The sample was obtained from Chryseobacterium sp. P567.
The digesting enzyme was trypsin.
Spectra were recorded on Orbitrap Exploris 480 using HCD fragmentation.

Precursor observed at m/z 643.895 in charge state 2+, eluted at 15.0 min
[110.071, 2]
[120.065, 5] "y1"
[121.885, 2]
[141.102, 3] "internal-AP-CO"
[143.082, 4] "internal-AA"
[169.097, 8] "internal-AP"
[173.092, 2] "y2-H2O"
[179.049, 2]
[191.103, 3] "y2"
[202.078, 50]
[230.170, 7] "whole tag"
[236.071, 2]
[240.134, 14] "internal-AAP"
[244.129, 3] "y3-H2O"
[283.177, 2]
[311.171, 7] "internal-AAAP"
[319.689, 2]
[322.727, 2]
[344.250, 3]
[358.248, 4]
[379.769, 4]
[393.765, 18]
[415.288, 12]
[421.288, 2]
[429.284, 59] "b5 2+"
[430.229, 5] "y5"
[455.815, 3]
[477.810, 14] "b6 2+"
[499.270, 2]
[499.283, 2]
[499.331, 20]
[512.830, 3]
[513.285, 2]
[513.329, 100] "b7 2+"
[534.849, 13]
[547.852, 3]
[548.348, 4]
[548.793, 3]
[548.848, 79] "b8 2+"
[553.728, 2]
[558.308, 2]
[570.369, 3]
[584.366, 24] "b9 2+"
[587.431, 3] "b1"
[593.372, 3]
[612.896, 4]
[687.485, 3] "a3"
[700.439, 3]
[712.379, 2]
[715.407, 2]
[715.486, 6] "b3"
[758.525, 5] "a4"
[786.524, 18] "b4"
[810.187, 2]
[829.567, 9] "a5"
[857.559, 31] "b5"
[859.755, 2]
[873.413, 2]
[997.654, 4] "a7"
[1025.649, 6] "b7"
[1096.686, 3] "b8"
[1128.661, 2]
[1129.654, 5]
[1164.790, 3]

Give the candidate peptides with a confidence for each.
(+229.16)-K(+229.16)GAAAPAAAT
Certainty: almost certain, 99%
Alternatives: nothing close

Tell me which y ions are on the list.
y1, y2 and y5.

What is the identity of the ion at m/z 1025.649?
You are looking at b7 at m/z 1025.649, which corresponds to the first 7 residues (KGAAAPA), charge 1+.

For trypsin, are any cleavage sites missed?
The enzyme failed to cut after K1, giving a count of 1.

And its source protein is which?
Cytochrome c (EU348_18240, A0A411DRL5, Chryseobacterium indologenes), residues 205 to 214; number of other genes with the same peptide: 3.